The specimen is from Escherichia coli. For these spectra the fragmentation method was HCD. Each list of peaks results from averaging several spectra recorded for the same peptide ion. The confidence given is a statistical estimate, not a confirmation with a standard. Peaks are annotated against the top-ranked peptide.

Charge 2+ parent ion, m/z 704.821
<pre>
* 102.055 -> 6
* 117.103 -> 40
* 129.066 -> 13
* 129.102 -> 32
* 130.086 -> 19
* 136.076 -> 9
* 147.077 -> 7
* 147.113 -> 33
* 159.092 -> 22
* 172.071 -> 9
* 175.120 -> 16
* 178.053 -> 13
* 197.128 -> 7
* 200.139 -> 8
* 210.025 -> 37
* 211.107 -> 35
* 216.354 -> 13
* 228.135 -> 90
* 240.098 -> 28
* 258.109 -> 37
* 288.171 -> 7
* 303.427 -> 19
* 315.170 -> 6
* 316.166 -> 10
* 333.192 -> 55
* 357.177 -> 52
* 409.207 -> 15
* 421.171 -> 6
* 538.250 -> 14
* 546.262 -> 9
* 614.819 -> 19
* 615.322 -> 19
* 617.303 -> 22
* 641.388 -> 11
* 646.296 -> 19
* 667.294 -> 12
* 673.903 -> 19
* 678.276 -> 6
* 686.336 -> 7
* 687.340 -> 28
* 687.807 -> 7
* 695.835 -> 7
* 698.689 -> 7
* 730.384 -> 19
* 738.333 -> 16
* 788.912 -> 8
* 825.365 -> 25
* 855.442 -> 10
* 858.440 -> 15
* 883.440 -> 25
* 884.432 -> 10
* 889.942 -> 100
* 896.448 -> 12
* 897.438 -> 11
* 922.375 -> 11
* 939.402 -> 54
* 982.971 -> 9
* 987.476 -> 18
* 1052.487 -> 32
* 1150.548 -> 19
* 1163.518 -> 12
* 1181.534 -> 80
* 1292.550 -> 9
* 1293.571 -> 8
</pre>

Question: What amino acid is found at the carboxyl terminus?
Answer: Residue: arginine (R).

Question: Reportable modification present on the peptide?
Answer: Yes, it bears carboxymethylation on the N-terminus.

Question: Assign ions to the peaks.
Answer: 175.120 [y1]; 546.262 [y4]; 617.303 [y5]; 730.384 [y6]; 258.109 [b2]; 421.171 [b3]; 357.177 [y6-NH3++]; 240.098 [b2-H2O]; 102.055 [a1]; 136.076 [imm(Y)]

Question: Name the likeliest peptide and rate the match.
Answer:
1. [+58.0055]-AQYEELAEQNR 99%

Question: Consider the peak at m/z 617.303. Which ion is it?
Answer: m/z 617.303 represents y5, namely the last 5 residues (AEQNR), charge 1+.